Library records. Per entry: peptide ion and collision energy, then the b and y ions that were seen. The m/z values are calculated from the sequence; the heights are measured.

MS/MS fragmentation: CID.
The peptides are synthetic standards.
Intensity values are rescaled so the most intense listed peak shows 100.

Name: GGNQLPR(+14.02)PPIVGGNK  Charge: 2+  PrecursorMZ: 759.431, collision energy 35
229.093: I = 1 = b3; 261.156: I = 4 = y2; 318.177: I = 2 = y3; 342.706: I = 4 = y7++; 357.152: I = 9 = b4; 369.206: I = 3 = b7++; 375.199: I = 22 = y4; 391.232: I = 4 = y8++
417.733: I = 2 = b8++; 466.259: I = 5 = b9++; 470.236: I = 17 = b5; 474.267: I = 19 = y5; 522.801: I = 4 = b10++; 524.817: I = 14 = y10++; 567.289: I = 7 = b6; 572.335: I = 14 = b11++
581.359: I = 19 = y11++; 587.351: I = 8 = y6; 600.846: I = 3 = b12++; 629.357: I = 10 = b13++; 645.388: I = 25 = y12++; 684.404: I = 16 = y7; 686.378: I = 11 = b14++; 702.410: I = 18 = y13++
737.405: I = 100 = b7; 781.457: I = 55 = y8; 834.458: I = 3 = b8; 931.511: I = 4 = b9; 951.573: I = 5 = y9; 1044.595: I = 33 = b10; 1048.626: I = 92 = y10; 1143.663: I = 44 = b11
1161.710: I = 9 = y11; 1200.685: I = 10 = b12; 1257.706: I = 15 = b13; 1371.749: I = 15 = b14

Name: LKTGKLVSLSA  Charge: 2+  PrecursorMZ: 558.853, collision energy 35
177.087: I = 7 = y2; 242.186: I = 26 = b2; 290.171: I = 2 = y3; 343.234: I = 5 = b3; 359.229: I = 7 = y7++; 370.755: I = 2 = b7++; 377.203: I = 6 = y4; 387.740: I = 3 = y8++
400.255: I = 5 = b4; 414.271: I = 4 = b8++; 438.263: I = 2 = y9++; 470.813: I = 23 = b9++; 476.271: I = 5 = y5; 502.311: I = 15 = y10++; 514.329: I = 28 = b10++; 528.350: I = 9 = b5
589.356: I = 3 = y6; 641.434: I = 8 = b6; 717.451: I = 2 = y7; 740.503: I = 37 = b7; 774.472: I = 19 = y8; 827.535: I = 12 = b8; 875.520: I = 100 = y9; 940.619: I = 24 = b9

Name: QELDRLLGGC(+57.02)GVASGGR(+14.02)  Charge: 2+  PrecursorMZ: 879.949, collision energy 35
389.187: I = 3 = y8++; 390.210: I = 4 = y4; 461.247: I = 3 = y5; 463.259: I = 1 = b8++; 486.219: I = 1 = b4; 502.751: I = 2 = y11++; 559.293: I = 1 = y12++; 560.315: I = 2 = y6
571.785: I = 1 = b10++; 600.296: I = 1 = b11++; 617.337: I = 2 = y7; 637.343: I = 100 = y13++; 642.321: I = 3 = b5; 649.830: I = 2 = b12++; 685.348: I = 6 = b13++; 694.857: I = 5 = y14++
728.864: I = 1 = b14++; 751.399: I = 37 = y15++; 755.405: I = 3 = b6; 757.375: I = 2 = b15++; 777.367: I = 3 = y8; 785.886: I = 3 = b16++; 815.920: I = 13 = y16++; 834.389: I = 13 = y9
868.489: I = 3 = b7; 891.410: I = 9 = y10; 925.510: I = 2 = b8; 982.532: I = 2 = b9; 1004.494: I = 6 = y11; 1117.578: I = 9 = y12; 1142.562: I = 1 = b10; 1199.584: I = 1 = b11
1273.679: I = 1 = y13; 1298.652: I = 3 = b12; 1369.689: I = 6 = b13; 1388.706: I = 1 = y14; 1456.721: I = 1 = b14; 1513.743: I = 1 = b15; 1570.764: I = 4 = b16

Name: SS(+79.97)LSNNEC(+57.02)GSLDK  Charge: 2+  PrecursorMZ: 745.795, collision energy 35
262.140: I = 10 = y2; 340.158: I = 4 = y6++; 368.122: I = 29 = b3; 375.224: I = 12 = y3; 455.154: I = 7 = b4; 462.256: I = 11 = y4; 519.277: I = 24 = y5; 562.238: I = 16 = y10++
569.197: I = 3 = b5; 618.780: I = 33 = y11++; 679.308: I = 100 = y6; 683.240: I = 5 = b6; 702.279: I = 1 = y12++; 808.351: I = 17 = y7; 812.282: I = 7 = b7; 922.393: I = 29 = y8
972.313: I = 4 = b8; 1036.436: I = 26 = y9; 1116.366: I = 2 = b10; 1123.468: I = 93 = y10; 1229.450: I = 5 = b11; 1344.477: I = 8 = b12

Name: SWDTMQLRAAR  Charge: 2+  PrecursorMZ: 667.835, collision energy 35
246.156: I = 5 = y2; 274.119: I = 5 = b2; 317.193: I = 4 = y3; 357.722: I = 1 = y6++; 389.146: I = 3 = b3; 423.242: I = 3 = y7++; 473.766: I = 100 = y8++; 490.193: I = 3 = b4
531.280: I = 9 = y9++; 545.261: I = 2 = b9++; 580.779: I = 2 = b10++; 586.378: I = 3 = y5; 621.234: I = 1 = b5; 624.319: I = 3 = y10++; 714.437: I = 2 = y6; 845.477: I = 1 = y7
1018.477: I = 3 = b8; 1089.515: I = 2 = b9; 1160.552: I = 10 = b10